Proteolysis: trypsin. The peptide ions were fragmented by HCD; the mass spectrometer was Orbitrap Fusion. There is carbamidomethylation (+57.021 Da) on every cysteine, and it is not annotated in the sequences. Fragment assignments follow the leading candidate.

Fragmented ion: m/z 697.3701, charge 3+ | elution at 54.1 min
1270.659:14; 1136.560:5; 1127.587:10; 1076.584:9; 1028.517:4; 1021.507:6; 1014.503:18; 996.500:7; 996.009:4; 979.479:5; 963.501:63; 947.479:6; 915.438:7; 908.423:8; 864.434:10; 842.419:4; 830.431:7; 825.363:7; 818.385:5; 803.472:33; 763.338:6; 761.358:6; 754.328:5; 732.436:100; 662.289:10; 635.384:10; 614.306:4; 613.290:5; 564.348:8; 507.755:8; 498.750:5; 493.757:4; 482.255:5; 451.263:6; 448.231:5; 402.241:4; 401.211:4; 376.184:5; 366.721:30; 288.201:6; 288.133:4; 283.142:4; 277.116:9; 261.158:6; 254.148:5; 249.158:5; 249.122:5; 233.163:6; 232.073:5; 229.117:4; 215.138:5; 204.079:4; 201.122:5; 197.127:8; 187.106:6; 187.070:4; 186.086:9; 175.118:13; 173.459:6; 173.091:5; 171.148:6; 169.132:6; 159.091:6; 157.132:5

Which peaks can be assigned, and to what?
a2 169.132 | internal-TA 173.091 | y1 175.118 | b2 197.127 | internal-VE-CO 201.122 | internal-CA-CO 204.079 | internal-VE 229.117 | internal-CA 232.073 | y2 288.201 | y6²⁺ 366.721 | y7²⁺ 402.241 | y3 451.263 | y8²⁺ 482.255 | b10-H2O²⁺ 498.750 | b10²⁺ 507.755 | y4 564.348 | b6 614.306 | y5 635.384 | y6 732.436 | y7 803.472 | b8 842.419 | y17²⁺ 947.479 | y8 963.501 | y18²⁺ 996.009 | b10-H2O 996.500 | b10 1014.503 | y9 1076.584 | b11 1127.587

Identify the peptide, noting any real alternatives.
{"VPSSDKVETAICAPALYLR": 0.99}

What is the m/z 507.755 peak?
The peak at m/z 507.755 belongs to b10²⁺, i.e. the first 10 residues (VPSSDKVETA), charge 2+.

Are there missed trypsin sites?
Missed after K6; count 1.

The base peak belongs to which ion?
m/z 732.436 corresponds to y6, i.e. the last 6 residues (PALYLR), charge 1+.

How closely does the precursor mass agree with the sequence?
m/z (calc) = 697.3699; error = +0.3 ppm.